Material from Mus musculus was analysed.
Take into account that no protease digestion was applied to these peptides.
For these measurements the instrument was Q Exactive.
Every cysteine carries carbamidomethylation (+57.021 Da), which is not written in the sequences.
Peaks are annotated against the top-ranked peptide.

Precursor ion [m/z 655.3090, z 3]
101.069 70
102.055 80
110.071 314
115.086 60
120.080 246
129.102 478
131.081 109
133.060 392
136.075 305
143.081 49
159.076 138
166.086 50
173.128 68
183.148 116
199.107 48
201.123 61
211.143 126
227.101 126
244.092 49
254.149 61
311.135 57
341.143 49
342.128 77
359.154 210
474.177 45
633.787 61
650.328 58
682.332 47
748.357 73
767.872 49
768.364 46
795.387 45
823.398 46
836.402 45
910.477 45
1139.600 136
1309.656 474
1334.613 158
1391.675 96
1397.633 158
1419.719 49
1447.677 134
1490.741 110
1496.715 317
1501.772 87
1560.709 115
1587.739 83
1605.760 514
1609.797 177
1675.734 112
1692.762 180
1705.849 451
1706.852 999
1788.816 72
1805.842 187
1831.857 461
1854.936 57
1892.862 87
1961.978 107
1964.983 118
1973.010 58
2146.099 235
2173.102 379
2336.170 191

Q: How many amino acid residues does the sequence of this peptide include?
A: The peptide has 17 residues.

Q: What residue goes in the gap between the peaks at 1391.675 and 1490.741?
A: gap=99.066; residue=valine (V); residue mass=99.068

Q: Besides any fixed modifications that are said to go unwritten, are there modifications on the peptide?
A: None to report.

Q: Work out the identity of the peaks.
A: 102.055 = imm(E); 110.071 = imm(H); 131.081 = a2; 133.060 = y1; 159.076 = b2; 244.092 = y2-H2O; 254.149 = b3-H2O; 341.143 = y3-H2O; 342.128 = y3-NH3; 359.154 = y3; 474.177 = y4; 823.398 = y7; 1391.675 = b12; 1490.741 = b13; 1587.739 = b14-H2O; 1605.760 = b14; 1675.734 = y14-NH3; 1692.762 = y14; 1788.816 = y15-NH3; 1805.842 = y15; 1831.857 = b16; 1892.862 = y16

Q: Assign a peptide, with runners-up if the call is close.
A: ASLSELHCDKLHVDPEN 99%

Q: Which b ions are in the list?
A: b2, b12, b13, b14 and b16.

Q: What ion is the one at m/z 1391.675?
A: It is b12 at m/z 1391.675: the first 12 residues (ASLSELHCDKLH), charge 1+.

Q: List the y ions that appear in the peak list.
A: y1, y3, y4, y7, y14, y15 and y16.

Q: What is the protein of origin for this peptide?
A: Hemoglobin subunit beta-2 (Hbb-b2, P02089), residues 87 to 103 (shared; other genes: 6).